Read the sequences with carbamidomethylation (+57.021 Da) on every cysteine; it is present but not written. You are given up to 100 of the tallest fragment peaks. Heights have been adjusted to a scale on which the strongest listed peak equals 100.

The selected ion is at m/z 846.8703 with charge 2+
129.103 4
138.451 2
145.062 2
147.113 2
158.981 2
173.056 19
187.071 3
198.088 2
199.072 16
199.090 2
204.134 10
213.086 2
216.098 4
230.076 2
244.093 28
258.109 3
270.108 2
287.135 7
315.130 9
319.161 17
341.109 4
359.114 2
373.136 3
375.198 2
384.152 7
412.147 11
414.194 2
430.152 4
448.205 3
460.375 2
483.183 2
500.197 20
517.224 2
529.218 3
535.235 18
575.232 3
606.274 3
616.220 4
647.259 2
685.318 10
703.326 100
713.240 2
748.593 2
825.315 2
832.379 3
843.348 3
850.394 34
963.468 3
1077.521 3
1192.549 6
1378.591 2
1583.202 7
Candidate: N[Deamidated]GAADADNLFPASEDGK [99%]
Intensity explained: 83% | Bonds covered: 14 of 16 | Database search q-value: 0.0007 | Neutral mass: 1691.726 Da | Order taken from the database: N1-G2, N8-L9
Fragment assignments: 129.103: y1-18; 145.062: a2; 147.113: y1; 173.056: b2; 187.071: int(AD); 204.134: y2; 216.098: a3; 230.076: int(DN); 244.093: b3; 258.109: int(AAD); 287.135: a4; 315.130: b4; 319.161: y3; 373.136: int(ADAD); 412.147: b5-18; 430.152: b5; 448.205: y4; 483.183: b6-18; 500.197: int(PASED); 517.224: y5-18; 535.235: y5; 606.274: y6; 616.220: b7; 685.318: y7-18; 703.326: y7; 713.240: b8-17; 832.379: y8-18; 843.348: b9; 850.394: y8; 1077.521: y10; 1192.549: y11

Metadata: Source species: Verticillium dahliae JR2. Experimental condition: strain: JR2; material: mycelium; medium: potato dextrose medium; time: 5 days growth; extract: GFP-Trap pull-down eluate. The proteins underwent trypsin digestion. MS/MS acquired on Q Exactive HF. Fragment m/z values are singly charged equivalents where a charge could be assigned, and as recorded otherwise.